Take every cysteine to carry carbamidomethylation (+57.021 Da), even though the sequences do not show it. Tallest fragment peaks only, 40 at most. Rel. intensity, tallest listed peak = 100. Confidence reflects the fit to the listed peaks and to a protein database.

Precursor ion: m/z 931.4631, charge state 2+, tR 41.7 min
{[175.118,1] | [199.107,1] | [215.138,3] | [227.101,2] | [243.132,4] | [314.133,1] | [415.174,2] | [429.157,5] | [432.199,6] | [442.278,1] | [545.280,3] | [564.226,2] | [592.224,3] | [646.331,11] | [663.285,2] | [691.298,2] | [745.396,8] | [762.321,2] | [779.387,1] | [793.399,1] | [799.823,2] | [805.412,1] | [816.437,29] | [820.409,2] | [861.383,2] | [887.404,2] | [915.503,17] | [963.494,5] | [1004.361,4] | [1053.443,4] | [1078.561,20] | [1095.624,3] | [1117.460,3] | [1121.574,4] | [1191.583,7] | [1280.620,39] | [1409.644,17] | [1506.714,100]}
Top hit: ELLPESDYVAVTLPCR [very high]
Molecular formula: C82H132N20O27S
Calculated mass: 1860.9292 Da
Mass error: -9.4 ppm
Share of listed intensity explained: 79%
Bond coverage: 11 of 15
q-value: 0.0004
Precursor neutral mass: 1860.912 Da
Order not fixed by the main ion series: E1-L2, P4-E5, S6-D7, P14-C15
Fragment assignments:
  175.12 y1
  432.20 y3
  545.28 y4
  646.33 y5
  745.40 y6
  816.44 y7
  915.50 y8
  1078.56 y9
  1280.62 y11
  1506.71 y13
  243.13 b2
  415.17 y3-NH3
  215.14 a2
  199.11 PE-CO internal
  227.10 PE internal
  314.13 PES internal
  429.16 PESD internal
  592.22 PESDY internal

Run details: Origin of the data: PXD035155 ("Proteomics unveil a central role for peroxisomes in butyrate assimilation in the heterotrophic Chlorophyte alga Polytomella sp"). In terms of species, the sample is from Polytomella sp. SAG 198.80. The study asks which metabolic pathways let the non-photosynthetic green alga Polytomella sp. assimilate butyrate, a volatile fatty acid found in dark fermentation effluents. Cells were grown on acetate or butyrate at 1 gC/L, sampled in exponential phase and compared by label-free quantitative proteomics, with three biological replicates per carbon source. Conditions of this sample: strain: SAG 198.80; material: cells; medium: HAP medium with acetate (1 gC/L); time: exponential growth phase. Digestion of the proteins employed trypsin. Mass spectrometer used: Q Exactive HF.